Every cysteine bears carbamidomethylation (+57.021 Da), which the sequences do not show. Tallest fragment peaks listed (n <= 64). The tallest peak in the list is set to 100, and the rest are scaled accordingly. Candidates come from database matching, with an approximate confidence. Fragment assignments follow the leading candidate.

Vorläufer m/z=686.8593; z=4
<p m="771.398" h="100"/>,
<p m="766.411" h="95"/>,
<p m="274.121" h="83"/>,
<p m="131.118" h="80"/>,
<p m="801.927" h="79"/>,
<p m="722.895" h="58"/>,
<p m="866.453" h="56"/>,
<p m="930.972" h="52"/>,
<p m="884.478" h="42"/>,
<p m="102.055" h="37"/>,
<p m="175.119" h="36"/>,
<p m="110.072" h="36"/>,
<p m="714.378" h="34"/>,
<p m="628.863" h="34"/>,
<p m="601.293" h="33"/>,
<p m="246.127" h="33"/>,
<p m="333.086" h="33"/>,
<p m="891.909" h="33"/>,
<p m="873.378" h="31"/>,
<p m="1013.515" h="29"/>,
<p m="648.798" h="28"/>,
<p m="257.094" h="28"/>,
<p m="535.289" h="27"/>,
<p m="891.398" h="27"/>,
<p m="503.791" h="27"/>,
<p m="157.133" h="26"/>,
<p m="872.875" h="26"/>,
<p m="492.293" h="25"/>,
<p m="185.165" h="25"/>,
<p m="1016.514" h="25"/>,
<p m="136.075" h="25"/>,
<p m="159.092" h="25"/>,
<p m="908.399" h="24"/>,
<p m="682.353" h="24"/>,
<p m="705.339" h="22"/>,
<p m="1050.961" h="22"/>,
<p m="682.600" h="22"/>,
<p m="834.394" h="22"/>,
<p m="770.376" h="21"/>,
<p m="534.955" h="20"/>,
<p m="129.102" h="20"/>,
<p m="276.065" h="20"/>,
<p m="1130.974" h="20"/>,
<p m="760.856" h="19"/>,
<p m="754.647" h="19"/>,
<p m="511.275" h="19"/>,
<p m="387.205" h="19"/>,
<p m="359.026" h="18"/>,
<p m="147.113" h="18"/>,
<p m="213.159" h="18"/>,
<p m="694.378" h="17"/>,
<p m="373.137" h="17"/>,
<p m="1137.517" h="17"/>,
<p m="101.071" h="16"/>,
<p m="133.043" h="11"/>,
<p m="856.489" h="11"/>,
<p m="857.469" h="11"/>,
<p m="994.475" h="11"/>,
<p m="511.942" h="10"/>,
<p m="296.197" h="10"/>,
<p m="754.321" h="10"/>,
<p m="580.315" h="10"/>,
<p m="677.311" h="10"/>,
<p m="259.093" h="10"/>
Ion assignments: 175.119 = y(1); 503.791 = y(9)++; 628.863 = y(11)++; 694.378 = y(12)++; 722.895 = y(13)++; 766.411 = y(14)++; 511.275 = y(14)+++; 801.927 = y(15)++; 534.955 = y(15)+++; 866.453 = y(16)++; 930.972 = y(17)++; 601.293 = b(5); 714.378 = b(6); 771.398 = b(7); 884.478 = b(8); 1013.515 = b(9); 856.489 = a(8); 682.353 = precursor-H2O++++; 682.600 = precursor-NH3++++; 259.093 = internal EE; 102.055 = Imm-E; 110.072 = Imm-H; 535.289 = y(15)+++ M+1
Candidate: REVESIGLEEASGMHLPERPIAAPR 99%
Formula: C117H194N36O38S; Calculated monoisotopic mass: 2743.4075 Da; Bonds covered: 12 of 24; Source protein: Bromodomain-containing protein 1 (Brd1, G5E8P1); Taxon: Mus musculus; Precursor neutral mass: 2743.408 Da

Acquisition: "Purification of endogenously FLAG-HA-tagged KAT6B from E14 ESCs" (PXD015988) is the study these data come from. The sample was taken from Mus musculus. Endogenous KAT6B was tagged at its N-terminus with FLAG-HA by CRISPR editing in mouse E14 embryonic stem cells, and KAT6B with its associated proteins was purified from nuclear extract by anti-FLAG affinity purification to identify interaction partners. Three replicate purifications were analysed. Digestion: trypsin. The measurements used Orbitrap Fusion Lumos as the mass spectrometer and HCD for fragmentation.